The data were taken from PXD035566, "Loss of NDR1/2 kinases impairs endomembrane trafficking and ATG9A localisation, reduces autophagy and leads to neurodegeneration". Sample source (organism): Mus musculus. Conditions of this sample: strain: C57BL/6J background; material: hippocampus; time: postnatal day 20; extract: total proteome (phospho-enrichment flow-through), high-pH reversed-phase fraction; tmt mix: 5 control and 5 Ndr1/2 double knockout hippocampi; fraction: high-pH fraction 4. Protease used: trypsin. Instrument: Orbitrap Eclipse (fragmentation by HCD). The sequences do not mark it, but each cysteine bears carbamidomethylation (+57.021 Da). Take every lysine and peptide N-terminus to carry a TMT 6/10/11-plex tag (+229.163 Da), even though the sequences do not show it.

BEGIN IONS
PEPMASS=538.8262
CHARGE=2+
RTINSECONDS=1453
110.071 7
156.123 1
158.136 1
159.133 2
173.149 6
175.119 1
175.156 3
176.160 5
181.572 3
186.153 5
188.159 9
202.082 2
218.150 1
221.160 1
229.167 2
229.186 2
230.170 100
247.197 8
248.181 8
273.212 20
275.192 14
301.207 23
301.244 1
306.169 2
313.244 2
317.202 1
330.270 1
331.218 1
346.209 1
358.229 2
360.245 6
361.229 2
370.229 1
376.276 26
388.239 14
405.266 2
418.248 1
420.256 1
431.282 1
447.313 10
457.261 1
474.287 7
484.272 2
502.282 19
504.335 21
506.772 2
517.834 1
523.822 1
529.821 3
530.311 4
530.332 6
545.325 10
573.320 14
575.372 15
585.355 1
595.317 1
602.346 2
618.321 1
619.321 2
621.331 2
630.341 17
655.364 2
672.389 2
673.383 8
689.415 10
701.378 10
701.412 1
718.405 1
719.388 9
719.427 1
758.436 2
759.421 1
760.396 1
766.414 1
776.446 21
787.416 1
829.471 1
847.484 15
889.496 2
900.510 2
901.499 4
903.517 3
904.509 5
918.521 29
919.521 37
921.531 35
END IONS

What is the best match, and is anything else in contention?
ASNAGAK [very high]

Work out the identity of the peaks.
230.170 cleaved tag, 273.212 a1, 301.207 b1, 360.245 a2, 370.229 b2-18, 376.276 y1, 388.239 b2, 447.313 y2, 474.287 a3, 484.272 b3-18, 502.282 b3, 504.335 y3, 529.821 prec-18^2+, 530.311 prec-17^2+, 545.325 a4, 573.320 b4, 575.372 y4, 602.346 a5, 630.341 b5, 672.389 y5-17, 673.383 a6, 689.415 y5, 701.378 b6, 758.436 y6-18, 759.421 y6-17, 776.446 y6